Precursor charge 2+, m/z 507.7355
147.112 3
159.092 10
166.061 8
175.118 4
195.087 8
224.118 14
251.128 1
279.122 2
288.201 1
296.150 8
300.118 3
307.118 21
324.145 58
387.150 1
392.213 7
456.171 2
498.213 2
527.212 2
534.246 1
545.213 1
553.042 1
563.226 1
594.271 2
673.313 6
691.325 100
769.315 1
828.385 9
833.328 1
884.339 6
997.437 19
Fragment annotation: 147.112 y1 | 392.213 y4 | 594.271 y6 | 691.325 y7 | 828.385 y8 | 324.145 b2 | 673.313 y7-18 | 296.150 a2 | 300.118 int(PSD) | 387.150 int(PSDS) | 159.092 immonium W
Candidate sequences: {"WHPSDSSAK": "secure, 99%"}
Mass error: -0.2 ppm
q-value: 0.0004

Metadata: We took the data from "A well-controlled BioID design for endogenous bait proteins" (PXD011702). The origin of the sample is Homo sapiens. Sample conditions: strain: HCT116; material: cells; treatment: doxorubicin and biotin; dose: doxorubicin 1 µM; biotin 50 µM; time: 24 h; medium: McCoy's 5A with dialyzed FBS; extract: streptavidin enrichment of biotinylated proteins. Digestion of the proteins employed trypsin. Spectrometer: Q Exactive. Note that fragments of known charge are reported as if singly charged.